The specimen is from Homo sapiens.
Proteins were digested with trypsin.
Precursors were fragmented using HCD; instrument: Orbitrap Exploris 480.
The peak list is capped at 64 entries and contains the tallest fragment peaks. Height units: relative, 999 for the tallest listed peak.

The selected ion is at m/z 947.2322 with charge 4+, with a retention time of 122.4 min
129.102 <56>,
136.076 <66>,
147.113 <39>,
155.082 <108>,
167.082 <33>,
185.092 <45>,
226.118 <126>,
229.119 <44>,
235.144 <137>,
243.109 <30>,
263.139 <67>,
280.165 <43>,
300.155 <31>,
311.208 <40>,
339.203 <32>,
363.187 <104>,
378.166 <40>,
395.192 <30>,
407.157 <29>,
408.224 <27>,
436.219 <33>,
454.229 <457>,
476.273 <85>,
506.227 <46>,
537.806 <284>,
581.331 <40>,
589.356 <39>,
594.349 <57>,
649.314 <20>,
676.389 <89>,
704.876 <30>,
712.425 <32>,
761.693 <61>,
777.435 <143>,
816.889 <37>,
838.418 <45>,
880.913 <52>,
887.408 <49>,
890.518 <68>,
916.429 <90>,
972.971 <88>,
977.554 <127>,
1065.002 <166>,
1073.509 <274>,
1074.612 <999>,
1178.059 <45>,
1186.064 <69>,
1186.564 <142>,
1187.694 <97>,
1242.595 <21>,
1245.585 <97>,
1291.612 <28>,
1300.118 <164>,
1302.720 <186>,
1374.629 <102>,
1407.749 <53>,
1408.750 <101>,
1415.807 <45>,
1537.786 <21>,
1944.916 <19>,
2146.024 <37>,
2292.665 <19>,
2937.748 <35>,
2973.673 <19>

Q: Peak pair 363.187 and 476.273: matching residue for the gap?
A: Spacing 113.086 -> leucine or isoleucine (L/I), residue mass 113.084.

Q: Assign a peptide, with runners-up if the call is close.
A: VYDQPFHSSALEKEEALSNPGALDLPSLTSLLSEK (0.99)

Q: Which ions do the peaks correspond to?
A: 129.10 [y1-18], 136.08 [immonium Y], 147.11 [y1], 155.08 [int. PG], 167.08 [int. PS-18], 185.09 [int. PS], 226.12 [int. QP], 229.12 [int. LD], 235.14 [a2], 263.14 [b2], 300.16 [int. ALD], 339.20 [int. PGAL], 363.19 [y3], 378.17 [b3], 407.16 [int. YDQ], 454.23 [int. PGALD], 476.27 [y4], 506.23 [b4], 537.81 [y10^2+], 589.36 [y5], 594.35 [y11^2+], 676.39 [y6], 777.44 [y7], 880.91 [b15^2+], 887.41 [b7], 890.52 [y8], 916.43 [b16^2+], 972.97 [b17^2+], 977.55 [y9], 1065.00 [b19-17^2+], 1073.51 [b19^2+], 1074.61 [y10], 1186.06 [b22^2+], 1186.56 [b22^2+ isotope], 1187.69 [y11], 1242.60 [b23^2+], 1245.59 [b11], 1291.61 [b24-17^2+], 1300.12 [b24^2+], 1302.72 [y12], 1374.63 [b12], 1415.81 [y13], 1944.92 [b17], 2146.02 [b19]

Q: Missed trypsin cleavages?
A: Cleavage did not occur after K13; the total is 1.

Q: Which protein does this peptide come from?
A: CST complex subunit STN1 (STN1, Q9H668), residues 177 to 211.